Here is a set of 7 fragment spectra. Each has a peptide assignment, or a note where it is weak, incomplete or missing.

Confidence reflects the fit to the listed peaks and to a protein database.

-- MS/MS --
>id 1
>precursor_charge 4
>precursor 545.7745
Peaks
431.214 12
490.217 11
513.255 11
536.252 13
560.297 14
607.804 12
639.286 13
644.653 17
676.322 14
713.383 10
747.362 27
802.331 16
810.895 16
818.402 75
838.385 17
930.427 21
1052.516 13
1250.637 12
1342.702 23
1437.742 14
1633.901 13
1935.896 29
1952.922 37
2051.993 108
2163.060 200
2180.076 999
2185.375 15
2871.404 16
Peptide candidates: {"KVEYSHGEVVK[+86.0368]YDC[+57.0215]KPR": 0.35, "something unlisted": 0.65}
Assignments: 2180.076 is precursor | 2051.993 is y16 | 1952.922 is y15 | 1935.896 is y15-NH3 | 1342.702 is b11 | 930.427 is b8 | 838.385 is y6 | 810.895 is b13++ | 560.297 is y4 | 1052.516 is y7 | 1250.637 is y9

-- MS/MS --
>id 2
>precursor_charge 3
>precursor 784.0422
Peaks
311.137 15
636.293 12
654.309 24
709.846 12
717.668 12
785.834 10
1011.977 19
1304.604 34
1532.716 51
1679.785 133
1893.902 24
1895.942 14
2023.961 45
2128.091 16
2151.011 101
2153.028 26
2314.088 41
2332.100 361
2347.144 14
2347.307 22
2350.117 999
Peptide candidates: {"QAQEK[+86.0368]FDLSENC[+57.0215]SERPGLR": 0.40, "something unlisted": 0.60}
Assignments: 2350.117 is precursor | 1679.785 is y14 | 2151.011 is y17 | 1532.716 is y13 | 1304.604 is y11 | 654.309 is b5-NH3 | 1893.902 is y15 | 1011.977 is y16++ | 311.137 is b3-NH3

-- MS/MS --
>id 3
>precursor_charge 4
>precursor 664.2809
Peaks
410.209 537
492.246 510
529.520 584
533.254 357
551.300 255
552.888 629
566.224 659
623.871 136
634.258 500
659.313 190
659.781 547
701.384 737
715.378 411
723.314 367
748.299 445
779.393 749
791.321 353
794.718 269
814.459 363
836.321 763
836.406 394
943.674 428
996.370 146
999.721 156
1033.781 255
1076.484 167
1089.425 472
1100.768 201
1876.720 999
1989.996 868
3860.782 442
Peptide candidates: {"DELHHSGWNTC[+57.0215]SSC[+57.0215]FGDSTK[+86.0368]SR": 0.40, "something unlisted": 0.60}
Assignments: 836.321 is b14++ | 779.393 is y6 | 659.781 is precursor-H2O++++ | 492.246 is y8++ | 836.406 is y7

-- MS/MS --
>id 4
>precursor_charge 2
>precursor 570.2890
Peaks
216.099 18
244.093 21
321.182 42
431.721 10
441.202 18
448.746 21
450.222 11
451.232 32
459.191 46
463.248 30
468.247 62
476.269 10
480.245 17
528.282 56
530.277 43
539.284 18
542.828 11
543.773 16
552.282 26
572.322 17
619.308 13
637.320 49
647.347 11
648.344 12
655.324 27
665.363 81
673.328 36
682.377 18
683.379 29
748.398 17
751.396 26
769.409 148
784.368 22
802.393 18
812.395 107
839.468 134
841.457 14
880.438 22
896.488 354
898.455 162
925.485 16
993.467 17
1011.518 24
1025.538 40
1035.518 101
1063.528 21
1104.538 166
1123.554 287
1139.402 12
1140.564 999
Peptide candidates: {"NEGPK[+86.0368]AFYK": 0.85, "something unlisted": 0.15}
Precursor mass error: -2.1 ppm | Cleavages seen: 5 of 8 | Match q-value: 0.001
Assignments: 896.488 is y7 | 839.468 is y6 | 812.395 is b7-H2O | 528.282 is y4 | 1025.538 is y8 | 244.093 is b2 | 448.746 is y7++ | 216.099 is a2 | 993.467 is b8

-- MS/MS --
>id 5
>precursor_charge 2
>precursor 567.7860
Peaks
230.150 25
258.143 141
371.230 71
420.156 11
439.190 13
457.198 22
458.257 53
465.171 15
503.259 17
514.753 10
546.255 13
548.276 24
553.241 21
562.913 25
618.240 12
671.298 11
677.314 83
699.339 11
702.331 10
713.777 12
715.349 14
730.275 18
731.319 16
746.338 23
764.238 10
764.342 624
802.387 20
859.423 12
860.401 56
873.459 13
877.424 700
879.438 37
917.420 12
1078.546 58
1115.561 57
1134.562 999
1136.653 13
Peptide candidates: {"GK[+72.0211]ISEQSDAK": 0.90}
Precursor mass error: +0.9 ppm | Cleavages seen: 7 of 9
Assignments: 1134.562 is precursor | 877.424 is y8 | 764.342 is y7 | 258.143 is b2 | 677.314 is y6 | 371.230 is b3 | 860.401 is y8-NH3 | 458.257 is b4 | 230.150 is a2 | 548.276 is y5 | 746.338 is y7-H2O | 802.387 is b7 | 715.349 is b6 | 859.423 is y8-H2O | 917.420 is b8

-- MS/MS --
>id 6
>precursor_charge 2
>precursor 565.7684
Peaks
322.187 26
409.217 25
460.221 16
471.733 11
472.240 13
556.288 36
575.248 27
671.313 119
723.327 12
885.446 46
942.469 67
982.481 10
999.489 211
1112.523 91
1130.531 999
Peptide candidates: {"MGGK[+86.0368]DFSFR": 0.90}
Precursor mass error: -0.3 ppm | Cleavages seen: 7 of 8 | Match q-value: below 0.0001
Assignments: 1130.531 is precursor | 999.489 is y8 | 671.313 is y5 | 942.469 is y7 | 885.446 is y6 | 556.288 is y4 | 575.248 is b5 | 322.187 is y2 | 409.217 is y3 | 460.221 is b4 | 471.733 is y7++

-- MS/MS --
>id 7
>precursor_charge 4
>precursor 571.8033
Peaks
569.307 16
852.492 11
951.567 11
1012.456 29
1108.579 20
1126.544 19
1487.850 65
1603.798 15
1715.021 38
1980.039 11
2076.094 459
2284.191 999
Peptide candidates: {"AHPDK[+86.0368]DWFHLVGLLHDLGK": 0.35, "something unlisted": 0.65}
Assignments: 2284.191 is precursor | 2076.094 is y17 | 569.307 is y5 | 852.492 is y8 | 951.567 is y9

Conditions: The sample comes from Mus musculus. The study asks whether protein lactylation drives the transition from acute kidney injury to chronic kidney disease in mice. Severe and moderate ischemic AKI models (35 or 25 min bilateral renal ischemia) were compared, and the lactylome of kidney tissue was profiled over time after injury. For digestion, trypsin was used. MS/MS acquired on timsTOF Pro. Fragments with a clear isotope pattern were recalculated as singly charged ions.